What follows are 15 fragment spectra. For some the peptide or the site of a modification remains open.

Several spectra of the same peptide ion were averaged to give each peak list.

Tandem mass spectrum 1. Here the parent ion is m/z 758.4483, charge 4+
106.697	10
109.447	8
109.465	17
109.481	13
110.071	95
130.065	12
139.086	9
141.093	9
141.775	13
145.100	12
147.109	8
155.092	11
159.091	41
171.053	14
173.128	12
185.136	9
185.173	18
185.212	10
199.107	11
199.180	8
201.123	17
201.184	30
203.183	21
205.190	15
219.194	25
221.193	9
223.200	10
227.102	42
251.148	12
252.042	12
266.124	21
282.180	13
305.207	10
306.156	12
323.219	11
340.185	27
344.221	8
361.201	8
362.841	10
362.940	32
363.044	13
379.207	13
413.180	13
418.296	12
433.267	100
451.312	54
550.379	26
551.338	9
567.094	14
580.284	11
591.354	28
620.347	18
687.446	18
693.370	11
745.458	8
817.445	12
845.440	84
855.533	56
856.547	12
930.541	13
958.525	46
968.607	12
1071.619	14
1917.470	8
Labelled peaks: 451.312 is y1 +K(+304.21) | 550.379 is y2 +V | 687.446 is y3 +H | 344.221 is y3(2+) | 855.533 is y5 +PA | 968.607 is y6 +L | 433.267 is b1 +(+304.21)-Q | 845.440 is b4 +WPE | 958.525 is b5 +L | 1071.619 is b6 +I | 591.354 is a2 | 817.445 is a4 | 930.541 is a5 | 173.128 is internal SL-CO | 199.107 is internal PE-CO | 201.123 is internal SL | 227.102 is internal PE | 251.148 is internal IH | 266.124 is internal HQ | 282.180 is internal LPA | 306.156 is internal PAH | 340.185 is internal PEL | 379.207 is internal IHQ | 413.180 is internal WPE | 110.071 is Imm-H | 159.091 is Imm-W | 305.207 is cleaved tag | 856.547 is y5 M+1
Interpretation: (+304.21)-QWPELIVSLLSNIHQLPAHVK(+304.21) (prob. 90%)
Monoisotopic mass: 3029.7640 Da
Explained intensity: 64%
Organism: Arabidopsis thaliana

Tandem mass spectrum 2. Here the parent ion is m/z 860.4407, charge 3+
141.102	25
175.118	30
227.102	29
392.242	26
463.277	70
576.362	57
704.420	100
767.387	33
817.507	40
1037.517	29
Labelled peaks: 175.118 is y1 +R | 767.387 is y6 | 1037.517 is y9 +GNV | 392.242 is b1 +(+304.21)-S | 463.277 is b2 +A | 576.362 is b3 +I | 704.420 is b4 +Q | 817.507 is b5 +L | 227.102 is internal PE
Interpretation: (+304.21)-SAIQLPESPAEDGNVGQMLYR (prob. 90%)
Monoisotopic mass: 2578.3004 Da
Explained intensity: 94%

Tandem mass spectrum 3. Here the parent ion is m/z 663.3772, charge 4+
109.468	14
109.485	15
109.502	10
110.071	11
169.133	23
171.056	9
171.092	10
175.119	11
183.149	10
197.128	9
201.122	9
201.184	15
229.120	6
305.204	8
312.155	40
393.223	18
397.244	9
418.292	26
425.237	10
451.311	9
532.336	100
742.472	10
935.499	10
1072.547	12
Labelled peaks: 175.119 is y1 +R | 393.223 is y3 +FA | 935.499 is y8 | 1072.547 is y9 +H | 418.292 is b1 +(+304.21)-I | 532.336 is b2 +N | 742.472 is b4 +PL | 169.133 is internal VP-CO | 197.128 is internal VP | 201.122 is internal SI | 229.120 is internal DL | 312.155 is internal PVD | 425.237 is internal PVDL | 110.071 is Imm-H
Interpretation: (+304.21)-INPLVPVDLVVDHSIQVDFAR (prob. 90%)
Monoisotopic mass: 2649.4797 Da
Explained intensity: 73%
Organism: Arabidopsis thaliana

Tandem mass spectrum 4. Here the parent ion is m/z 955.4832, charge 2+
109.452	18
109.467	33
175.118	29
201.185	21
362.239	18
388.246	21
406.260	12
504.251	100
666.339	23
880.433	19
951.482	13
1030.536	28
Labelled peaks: 175.118 is y1 +R | 504.251 is y5 | 1030.536 is y11 | 406.260 is b1 +(+304.21)-T | 666.339 is b3 +ME | 880.433 is b5 +VD | 951.482 is b6 +A
Interpretation: (+304.21)-TMEVDAVIGADGANSR (prob. 90%)
Monoisotopic mass: 1908.9518 Da
Explained intensity: 67%
Organism: Arabidopsis thaliana

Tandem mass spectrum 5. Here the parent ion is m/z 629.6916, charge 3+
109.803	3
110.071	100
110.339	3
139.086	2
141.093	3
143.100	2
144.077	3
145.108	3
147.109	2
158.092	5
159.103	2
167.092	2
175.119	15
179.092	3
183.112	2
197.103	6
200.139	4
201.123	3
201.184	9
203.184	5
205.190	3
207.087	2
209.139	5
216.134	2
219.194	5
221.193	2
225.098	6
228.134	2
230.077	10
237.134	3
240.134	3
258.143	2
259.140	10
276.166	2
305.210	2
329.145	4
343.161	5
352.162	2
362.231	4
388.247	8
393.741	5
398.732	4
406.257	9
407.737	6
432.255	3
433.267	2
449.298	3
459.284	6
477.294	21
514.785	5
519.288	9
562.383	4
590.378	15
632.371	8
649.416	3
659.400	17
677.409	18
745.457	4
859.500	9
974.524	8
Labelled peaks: 175.119 is y1 +R | 276.166 is y2 +T | 432.255 is y4 +GV | 519.288 is y5 +S | 632.371 is y6 +I | 745.457 is y7 +L | 859.500 is y8 +N | 974.524 is y9 +D | 406.257 is b1 +(+304.21)-T | 477.294 is b2 +A | 590.378 is b3 +L | 677.409 is b4 +S | 407.737 is b5(2+) +H | 514.785 is b7(2+) +VD | 158.092 is y1-NH3 | 259.140 is y2-NH3 | 459.284 is b2-H2O | 659.400 is b4-H2O | 398.732 is b5-H2O(2+) | 449.298 is a2 | 562.383 is a3 | 649.416 is a4 | 183.112 is internal LS-H2O | 197.103 is internal SH-CO | 200.139 is internal NL-CO | 201.123 is internal LS | 207.087 is internal SH-H2O | 209.139 is internal HV-CO | 225.098 is internal SH | 228.134 is internal NL | 230.077 is internal DN | 237.134 is internal HV | 240.134 is internal ISG-H2O | 258.143 is internal ISG | 329.145 is internal VDN | 343.161 is internal DNL | 352.162 is internal HVD | 110.071 is Imm-H | 305.210 is cleaved tag
Interpretation: (+304.21)-TALSHVDNLISGVTR (prob. 99%)
Monoisotopic mass: 1886.0528 Da
Explained intensity: 83%
Organism: Arabidopsis thaliana

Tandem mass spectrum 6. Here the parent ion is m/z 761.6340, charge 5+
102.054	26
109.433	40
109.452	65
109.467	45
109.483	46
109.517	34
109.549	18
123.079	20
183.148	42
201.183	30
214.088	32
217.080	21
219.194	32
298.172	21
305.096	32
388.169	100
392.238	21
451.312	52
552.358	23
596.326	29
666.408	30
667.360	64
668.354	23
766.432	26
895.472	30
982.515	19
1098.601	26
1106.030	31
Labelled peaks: 451.312 is y1 +K(+304.21) | 552.358 is y2 +T | 666.408 is y3 +N | 392.238 is b1 +(+304.21)-S | 596.326 is b3 +FG | 667.360 is b4 +A | 766.432 is b5 +V | 895.472 is b6 +E | 982.515 is b7 +S | 298.172 is internal LSP | 102.054 is Imm-E | 668.354 is b4 M+1
Interpretation: (+304.21)-SFGAVESVK(+304.21)ATSEILSPISGEVIEVNTK(+304.21) (prob. 90%)
Monoisotopic mass: 3803.1336 Da
Explained intensity: 37%
Organism: Arabidopsis thaliana

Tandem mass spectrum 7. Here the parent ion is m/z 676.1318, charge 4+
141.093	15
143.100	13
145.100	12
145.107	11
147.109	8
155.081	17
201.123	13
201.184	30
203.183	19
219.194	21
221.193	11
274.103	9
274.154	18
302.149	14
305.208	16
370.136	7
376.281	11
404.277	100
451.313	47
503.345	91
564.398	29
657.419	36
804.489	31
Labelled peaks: 451.313 is y1 +K(+304.21) | 564.398 is y2 +L | 404.277 is b1 +(+304.21)-V | 503.345 is b2 +V | 657.419 is b4 +PG | 804.489 is b5 +F | 376.281 is a1 | 155.081 is internal PG | 274.103 is internal SAD | 302.149 is internal PGF | 305.208 is cleaved tag
Interpretation: (+304.21)-VVPGFLGGSADLASSNM(+15.99)TLLK(+304.21) (prob. 90%)
Monoisotopic mass: 2700.4982 Da
Explained intensity: 69%
Organism: Arabidopsis thaliana

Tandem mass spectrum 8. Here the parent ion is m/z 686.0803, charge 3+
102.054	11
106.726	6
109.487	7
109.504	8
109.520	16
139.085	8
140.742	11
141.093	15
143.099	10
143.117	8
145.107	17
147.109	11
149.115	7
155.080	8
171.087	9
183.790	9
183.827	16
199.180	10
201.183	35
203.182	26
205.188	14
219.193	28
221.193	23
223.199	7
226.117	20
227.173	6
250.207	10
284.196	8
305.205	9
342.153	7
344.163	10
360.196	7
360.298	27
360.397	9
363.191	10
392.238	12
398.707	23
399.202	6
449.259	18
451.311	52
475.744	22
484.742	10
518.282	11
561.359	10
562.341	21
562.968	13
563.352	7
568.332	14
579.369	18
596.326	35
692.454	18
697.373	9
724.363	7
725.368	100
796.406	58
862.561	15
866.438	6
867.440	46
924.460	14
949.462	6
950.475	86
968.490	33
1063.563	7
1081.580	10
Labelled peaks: 451.311 is y1 +K(+304.21) | 579.369 is y2 +Q | 692.454 is y3 +L | 862.561 is y5 +GL | 392.238 is b1 +(+304.21)-S | 449.259 is b2 +G | 596.326 is b3 +F | 725.368 is b4 +E | 796.406 is b5 +A | 867.440 is b6 +A | 968.490 is b7 +T | 1081.580 is b8 +L | 561.359 is y2-H2O | 562.341 is y2-NH3 | 950.475 is b7-H2O | 1063.563 is b8-H2O | 568.332 is a3 | 697.373 is a4 | 199.180 is internal LI-CO | 227.173 is internal LI | 284.196 is internal LIG | 102.054 is Imm-E | 305.205 is cleaved tag | 563.352 is y2-NH3 M+1
Interpretation: (+304.21)-SGFEAATLIGLLQK(+304.21) (prob. 99%)
Monoisotopic mass: 2055.2189 Da
Explained intensity: 54%
Organism: Arabidopsis thaliana

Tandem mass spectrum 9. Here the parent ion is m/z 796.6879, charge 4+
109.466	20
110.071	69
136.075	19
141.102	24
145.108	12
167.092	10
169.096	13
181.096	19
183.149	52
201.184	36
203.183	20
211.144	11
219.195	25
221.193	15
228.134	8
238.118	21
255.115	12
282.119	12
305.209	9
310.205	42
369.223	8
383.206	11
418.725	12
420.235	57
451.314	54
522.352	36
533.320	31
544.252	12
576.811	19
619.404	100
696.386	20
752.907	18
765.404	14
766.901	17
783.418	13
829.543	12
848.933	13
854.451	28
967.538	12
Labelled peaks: 451.314 is y1 +K(+304.21) | 522.352 is y2 +A | 619.404 is y3 +P | 310.205 is y3(2+) | 829.543 is y5 +PI | 420.235 is b1 +(+304.21)-D | 533.320 is b2 +I | 696.386 is b3 +Y | 783.418 is b4 +S | 854.451 is b5 +A | 967.538 is b6 +L | 766.901 is b12(2+) | 765.404 is b4-H2O | 141.102 is internal AP-CO | 169.096 is internal AP | 183.149 is internal PI-CO | 211.144 is internal PI | 228.134 is internal LN | 282.119 is internal SGH | 110.071 is Imm-H | 136.075 is Imm-Y | 305.209 is cleaved tag
Interpretation: (+304.21)-DIYSALNAVSGHYVSFGPTAPIPAK(+304.21) (prob. 90%)
Monoisotopic mass: 3182.7226 Da
Explained intensity: 70%
Organism: Arabidopsis thaliana

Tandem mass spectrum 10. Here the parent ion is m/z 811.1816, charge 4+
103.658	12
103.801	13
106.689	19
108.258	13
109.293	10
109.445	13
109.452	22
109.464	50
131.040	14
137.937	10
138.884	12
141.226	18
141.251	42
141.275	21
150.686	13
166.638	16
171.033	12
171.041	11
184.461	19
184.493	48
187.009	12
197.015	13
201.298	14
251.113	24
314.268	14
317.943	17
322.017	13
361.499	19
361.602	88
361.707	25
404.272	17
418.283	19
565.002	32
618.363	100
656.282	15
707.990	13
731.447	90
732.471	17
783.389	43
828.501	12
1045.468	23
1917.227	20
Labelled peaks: 783.389 is y7 | 1045.468 is y9 +FD | 404.272 is b1 +(+304.21)-V | 618.363 is b3 +VD | 731.447 is b4 +L | 828.501 is b5 +P
Interpretation: (+304.21)-VVDLPPAAIAFNPSTGAGTIFDSGTVYTR (prob. 60%); anything else (prob. 40%)

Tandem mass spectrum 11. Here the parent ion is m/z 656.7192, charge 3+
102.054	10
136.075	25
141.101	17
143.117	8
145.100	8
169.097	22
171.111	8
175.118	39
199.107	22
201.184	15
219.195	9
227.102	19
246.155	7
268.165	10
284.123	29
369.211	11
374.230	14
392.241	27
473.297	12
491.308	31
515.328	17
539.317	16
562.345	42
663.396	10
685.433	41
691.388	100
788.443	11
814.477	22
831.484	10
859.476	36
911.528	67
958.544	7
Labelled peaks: 175.118 is y1 +R | 246.155 is y2 +A | 515.328 is y5 +GLV | 685.433 is y7 +GL | 814.477 is y8 +E | 911.528 is y9 +P | 392.241 is b1 +(+304.21)-S | 491.308 is b2 +V | 562.345 is b3 +A | 691.388 is b4 +E | 788.443 is b5 +P | 859.476 is b6 +A | 958.544 is b7 +V | 473.297 is b2-H2O | 663.396 is a4 | 831.484 is a6 | 141.101 is internal PA-CO | 143.117 is internal VA-CO | 169.097 is internal PA | 171.111 is internal VA | 199.107 is internal EP-CO | 227.102 is internal EP | 268.165 is internal PAV | 284.123 is internal PEG | 102.054 is Imm-E
Interpretation: (+304.21)-SVAEPAVVPEGLGLVAR (prob. 99%)
Monoisotopic mass: 1967.1358 Da
Explained intensity: 86%
Organism: Arabidopsis thaliana

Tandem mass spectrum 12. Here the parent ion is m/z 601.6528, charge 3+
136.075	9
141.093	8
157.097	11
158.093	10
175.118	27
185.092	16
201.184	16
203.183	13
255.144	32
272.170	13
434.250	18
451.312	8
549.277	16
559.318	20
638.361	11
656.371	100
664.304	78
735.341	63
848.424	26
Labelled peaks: 175.118 is y1 +R | 272.170 is y2 +P | 559.318 is y5 +SLS | 656.371 is y6 +P | 434.250 is b1 +(+304.21)-E | 549.277 is b2 +D | 664.304 is b3 +D | 735.341 is b4 +A | 848.424 is b5 +L | 158.093 is y1-NH3 | 255.144 is y2-NH3 | 638.361 is y6-H2O | 157.097 is internal PS-CO | 185.092 is internal PS
Interpretation: (+304.21)-EDDALLADPSLSPR (prob. 99%)
Monoisotopic mass: 1801.9365 Da
Explained intensity: 89%

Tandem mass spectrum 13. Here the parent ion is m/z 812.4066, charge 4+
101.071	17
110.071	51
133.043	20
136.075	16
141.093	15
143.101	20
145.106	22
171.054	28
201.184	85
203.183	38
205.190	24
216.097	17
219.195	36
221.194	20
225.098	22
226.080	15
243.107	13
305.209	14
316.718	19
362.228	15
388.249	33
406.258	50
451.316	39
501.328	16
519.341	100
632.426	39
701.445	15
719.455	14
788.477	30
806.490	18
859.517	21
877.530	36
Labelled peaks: 451.316 is y1 +K(+304.21) | 406.258 is b1 +(+304.21)-T | 519.341 is b2 +L | 632.426 is b3 +I | 719.455 is b4 +S | 806.490 is b5 +S | 877.530 is b6 +A | 501.328 is b2-H2O | 701.445 is b4-H2O | 788.477 is b5-H2O | 859.517 is b6-H2O | 216.097 is internal TN | 225.098 is internal SH | 243.107 is internal NQ | 101.071 is Imm-Q | 110.071 is Imm-H | 133.043 is Imm-C(cam) | 305.209 is cleaved tag
Interpretation: (+304.21)-TLISSAITNQETC(+57.02)LDGFSHDDADK(+304.21) (prob. 90%)
Monoisotopic mass: 3245.5972 Da
Explained intensity: 58%
Organism: Arabidopsis thaliana

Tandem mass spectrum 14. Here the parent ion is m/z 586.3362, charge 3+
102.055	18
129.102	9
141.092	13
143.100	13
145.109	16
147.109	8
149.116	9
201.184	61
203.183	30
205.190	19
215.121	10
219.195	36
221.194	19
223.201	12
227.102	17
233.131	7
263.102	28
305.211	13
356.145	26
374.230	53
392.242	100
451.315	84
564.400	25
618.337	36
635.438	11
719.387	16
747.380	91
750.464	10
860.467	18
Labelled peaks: 451.315 is y1 +K(+304.21) | 564.400 is y2 +L | 635.438 is y3 +A | 750.464 is y4 +D | 392.242 is b1 +(+304.21)-S | 618.337 is b3 +PE | 747.380 is b4 +E | 860.467 is b5 +I | 719.387 is a4 | 227.102 is internal PE | 263.102 is internal FD | 356.145 is internal PEE | 102.055 is Imm-E | 305.211 is cleaved tag
Interpretation: (+304.21)-SPEEIFDALK(+304.21) (prob. 99%)
Monoisotopic mass: 1755.9868 Da
Explained intensity: 61%

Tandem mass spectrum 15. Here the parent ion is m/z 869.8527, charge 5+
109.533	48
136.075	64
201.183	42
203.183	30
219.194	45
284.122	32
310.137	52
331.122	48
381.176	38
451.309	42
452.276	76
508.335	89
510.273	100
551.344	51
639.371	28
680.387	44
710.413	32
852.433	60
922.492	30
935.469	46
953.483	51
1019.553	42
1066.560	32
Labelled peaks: 451.309 is y1 +K(+304.21) | 508.335 is y2 +G | 639.371 is y3 +M | 710.413 is y4 +A | 922.492 is y6 +PD | 1019.553 is y7 +P | 510.273 is y7(2+) | 452.276 is b1 +(+304.21)-F | 551.344 is b2 +V | 680.387 is b3 +E | 852.433 is b5 +GD | 953.483 is b6 +T | 1066.560 is b7 +I | 935.469 is b6-H2O | 284.122 is internal PDA | 310.137 is internal PPD | 331.122 is internal TGGD | 381.176 is internal PPDA | 136.075 is Imm-Y
Interpretation: (+304.21)-FVEGDTITGGDLYATVFENTLMNHLVALPPDAMGK(+304.21) (prob. 90%)
Monoisotopic mass: 4344.2272 Da
Explained intensity: 85%
Organism: Arabidopsis thaliana

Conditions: organism=Arabidopsis thaliana. Acquired with HCD fragmentation.